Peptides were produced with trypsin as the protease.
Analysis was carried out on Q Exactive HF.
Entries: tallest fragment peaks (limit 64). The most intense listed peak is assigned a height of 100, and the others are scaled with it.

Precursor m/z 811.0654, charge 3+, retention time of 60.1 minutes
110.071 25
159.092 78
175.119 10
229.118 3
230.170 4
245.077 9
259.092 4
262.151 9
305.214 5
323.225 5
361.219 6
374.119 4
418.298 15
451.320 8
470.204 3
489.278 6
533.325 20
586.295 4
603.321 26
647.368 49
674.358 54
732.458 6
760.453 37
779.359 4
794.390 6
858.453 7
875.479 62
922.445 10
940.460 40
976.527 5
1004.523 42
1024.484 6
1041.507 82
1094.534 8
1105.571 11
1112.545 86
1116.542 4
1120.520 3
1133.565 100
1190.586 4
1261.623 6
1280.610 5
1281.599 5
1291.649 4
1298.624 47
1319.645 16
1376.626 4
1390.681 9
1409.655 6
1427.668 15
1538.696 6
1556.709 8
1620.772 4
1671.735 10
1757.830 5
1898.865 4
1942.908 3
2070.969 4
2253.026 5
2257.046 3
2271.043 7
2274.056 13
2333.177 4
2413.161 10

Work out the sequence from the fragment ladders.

Precursor neutral mass is 2430.174 Da (m/z 811.0654, charge state 3+).

From a start of water plus a proton (19.018), the y ions read from the C-terminal end:
y1 175.119: +156.101 = R
y2 262.151: +87.032 = S
y3 361.219: +99.068 = V
y4 489.278: +128.059 = Q
y5 603.321: +114.043 = N
y6 674.358: +71.037 = A
y8 940.460: +266.102 = a gap that may be E + H (this step gives no order)
y9 1041.507: +101.047 = T
y10 1112.545: +71.038 = A
y11 1298.624: +186.079 = W
y12 1427.668: +129.044 = E
y13 1556.709: +129.041 = E
y14 1671.735: +115.026 = D
y16 1898.865: +227.130 = a gap that may be A + R, or L/I + N, or Q + V (this step gives no order)
Beyond the last y ion, up to the whole peptide (MH+): 532.32 = a gap that may be D + L/I, or E + V, or M + P, after taking off the terminal +304.21 (this step gives no order)

b ladder, read from the N-terminal end, beginning with a proton (1.007):
b1 418.298: +417.291 = L/I with the terminal +304.21
b2 533.325: +115.027 = D
b3 647.368: +114.043 = N
b4 760.453: +113.085 = L/I
b5 875.479: +115.026 = D
b6 1004.523: +129.044 = E
b7 1133.565: +129.042 = E
b8 1319.645: +186.080 = W
b9 1390.681: +71.036 = A
b11 1620.772: +230.091 = a gap that may be E + T, or M + V (this step gives no order)
b12 1757.830: +137.058 = H
b14 1942.908: +185.078 = a gap that may be A + N, or G + Q (this step gives no order)
b15 2070.969: +128.061 = Q
Whole peptide (MH+, less water) minus the last b ion: 342.20 = a stretch that the mass alone does not identify

Given the precursor mass, the b ion at 1620.772 and the y ion at 940.460 break bonds that are 129.04 apart: E

The matching peptide is [TMTpro]-LDNLDEEWATEHANQVSR; 2430.174 Da is its calculated mass. The ladders do not distinguish L from I.

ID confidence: 0.99
Peak assignments: 110.071 imm H; 159.092 imm W; 175.119 y1; 229.118 internal-LD; 245.077 internal-DE; 259.092 internal-EE; 262.151 y2; 305.214 tag ion; 361.219 y3; 374.119 internal-DEE; 418.298 b1; 489.278 y4; 533.325 b2; 586.295 y5-17; 603.321 y5; 647.368 b3; 674.358 y6; 732.458 a4; 760.453 b4; 794.390 y7-17; 858.453 b5-17; 875.479 b5; 922.445 y8-18; 940.460 y8; 976.527 a6; 1004.523 b6; 1024.484 y9-17; 1041.507 y9; 1094.534 y10-18; 1105.571 a7; 1112.545 y10; 1116.542 b7-17; 1120.520 b17-17^2+; 1133.565 b7; 1280.610 y11-18; 1281.599 y11-17; 1291.649 a8; 1298.624 y11; 1319.645 b8; 1390.681 b9; 1409.655 y12-18; 1427.668 y12; 1538.696 y13-18; 1556.709 y13; 1620.772 b11; 1671.735 y14; 1757.830 b12; 1898.865 y16; 1942.908 b14; 2070.969 b15